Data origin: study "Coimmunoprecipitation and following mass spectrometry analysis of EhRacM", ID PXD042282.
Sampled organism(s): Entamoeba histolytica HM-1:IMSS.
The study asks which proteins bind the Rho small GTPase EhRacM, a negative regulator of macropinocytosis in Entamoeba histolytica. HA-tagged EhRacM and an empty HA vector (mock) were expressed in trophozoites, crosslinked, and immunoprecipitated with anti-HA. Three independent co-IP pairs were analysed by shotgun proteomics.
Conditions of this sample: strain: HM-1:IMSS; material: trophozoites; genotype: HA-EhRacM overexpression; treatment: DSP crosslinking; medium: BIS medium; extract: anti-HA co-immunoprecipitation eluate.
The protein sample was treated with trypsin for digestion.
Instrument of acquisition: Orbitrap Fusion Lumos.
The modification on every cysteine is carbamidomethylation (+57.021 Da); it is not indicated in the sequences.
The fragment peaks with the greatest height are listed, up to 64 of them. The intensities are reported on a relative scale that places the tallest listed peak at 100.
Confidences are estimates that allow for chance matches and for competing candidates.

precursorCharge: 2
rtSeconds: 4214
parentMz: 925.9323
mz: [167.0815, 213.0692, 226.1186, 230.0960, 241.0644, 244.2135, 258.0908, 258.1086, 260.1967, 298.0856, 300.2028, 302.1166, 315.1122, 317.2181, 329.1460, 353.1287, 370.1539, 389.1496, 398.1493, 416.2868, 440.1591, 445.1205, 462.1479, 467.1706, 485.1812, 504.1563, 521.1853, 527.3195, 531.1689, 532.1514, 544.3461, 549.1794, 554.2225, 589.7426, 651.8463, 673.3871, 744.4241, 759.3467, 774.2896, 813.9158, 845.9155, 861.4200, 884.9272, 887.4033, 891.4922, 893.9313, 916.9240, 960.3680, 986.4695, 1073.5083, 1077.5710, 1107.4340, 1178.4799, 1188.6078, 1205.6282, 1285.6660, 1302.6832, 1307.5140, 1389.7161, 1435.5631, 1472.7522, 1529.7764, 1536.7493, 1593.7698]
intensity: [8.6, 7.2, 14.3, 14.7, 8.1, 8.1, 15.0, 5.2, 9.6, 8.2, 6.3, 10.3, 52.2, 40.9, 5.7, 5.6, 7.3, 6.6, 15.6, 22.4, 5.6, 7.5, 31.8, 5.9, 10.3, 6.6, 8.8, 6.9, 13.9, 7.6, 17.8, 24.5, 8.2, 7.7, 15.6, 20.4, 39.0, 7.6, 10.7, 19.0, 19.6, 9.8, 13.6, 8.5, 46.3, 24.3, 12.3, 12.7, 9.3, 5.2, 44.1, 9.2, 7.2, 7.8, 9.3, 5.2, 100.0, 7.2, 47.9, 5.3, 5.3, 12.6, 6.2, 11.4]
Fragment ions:
260.1967	y2 +IK
317.2181	y3 +G
416.2868	y4 +V
544.3461	y5 +Q
673.3871	y6 +E
744.4241	y7 +A
891.4922	y8 +F
1077.5710	y9 +W
1205.6282	y10 +Q
1302.6832	y11 +P
651.8463	y11^2
1389.7161	y12 +S
1536.7493	y13 +M[+15.9949]
1593.7698	y14 +G
845.9155	y15^2 +P
258.0908	b2 +CP
315.1122	b3 +G
462.1479	b4 +M[+15.9949]
549.1794	b5 +S
774.2896	b7 +PQ
960.3680	b8 +W
1107.4340	b9 +F
1178.4799	b10 +A
1307.5140	b11 +E
1435.5631	b12 +Q
527.3195	y5-NH3
1188.6078	y10-NH3
1285.6660	y11-NH3
1472.7522	y13-CH4SO
1529.7764	y14-CH4SO
813.9158	y15-CH4SO^2
398.1493	b4-CH4SO
485.1812	b5-CH4SO
531.1689	b5-H2O
230.0960	a2
521.1853	a5
893.9313	prec-CH4SO^2
916.9240	prec-H2O^2
226.1186	internal PQ
258.1086	internal EQ
302.1166	internal PGM[+15.9949]
329.1460	internal AEQ
389.1496	internal PGM[+15.9949]S
759.3467	internal PQWFAE
Proposed peptide: CPGM[+15.9949]SPQWFAEQVGIK
Conf.: almost certain, 99%
PTMs: oxidation on M4
Backbone bonds with an ion: 14 of 15
Stretches of unproven order: I15-K16